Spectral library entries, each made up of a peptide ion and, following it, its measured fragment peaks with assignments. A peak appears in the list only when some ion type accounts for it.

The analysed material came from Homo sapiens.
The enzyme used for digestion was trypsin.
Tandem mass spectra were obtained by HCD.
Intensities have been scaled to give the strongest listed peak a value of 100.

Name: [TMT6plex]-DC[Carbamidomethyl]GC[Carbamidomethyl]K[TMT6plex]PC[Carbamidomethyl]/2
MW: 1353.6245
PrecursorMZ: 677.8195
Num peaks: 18
179.048 7 y1
230.170 100 intact tag
276.101 22 y2
345.197 32 b1
477.233 13 a2
505.226 13 b2
540.272 46 b5++
562.248 11 b3
588.799 5 b6++
633.357 7 y3
669.305 6 p-NH3++
694.283 23 a4
722.280 27 b4
735.345 8 internal-C[Carbamidomethyl]GC[Carbamidomethyl]K[TMT6plex]
793.389 4 y4
1010.435 23 y6
1051.542 5 a5
1079.544 3 b5
Confidence in the match: 0.98

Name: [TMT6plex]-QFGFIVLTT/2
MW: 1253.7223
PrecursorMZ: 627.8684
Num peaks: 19
120.066 8 y1
120.081 29 immonium F
185.165 5 internal-IV-CO
187.144 2 internal-LT-CO
203.103 12 y2-H2O
213.160 2 internal-IV
215.139 6 internal-LT
221.113 10 y2
230.170 13 intact tag
330.234 4 a1
358.229 16 b1
505.297 5 b2
562.319 34 b3
681.392 27 a4
709.388 100 b4
794.479 12 a5
822.473 69 b5
893.546 3 a6
921.539 25 b6
Confidence in the match: 0.99

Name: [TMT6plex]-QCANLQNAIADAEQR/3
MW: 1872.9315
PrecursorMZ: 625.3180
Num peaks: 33
112.087 3 immonium R-NH3
157.134 5 internal-AI-CO
158.092 8 y1-NH3
175.119 19 y1
185.128 3 internal-AI
186.087 7 internal-AN
187.071 4 internal-AD
201.087 2 internal-AE
230.170 8 intact tag
242.150 4 internal-LQ
243.109 5 internal-QN
258.108 4 internal-EQ
286.151 8 y2-NH3
299.172 2 internal-ANL
300.156 3 internal-IAD
303.178 19 y2
358.229 8 b1
461.238 18 b2
503.258 30 y4
504.281 7 a3
532.275 22 b3
618.283 9 y5
646.318 100 b4
689.322 43 y6
731.408 10 a5
759.402 26 b5
802.405 25 y7
873.443 11 y8
887.461 11 b6
970.456 3 y9-NH3
987.486 15 y9
1001.501 3 b7
1098.518 2 y10-NH3
Confidence in the match: 0.99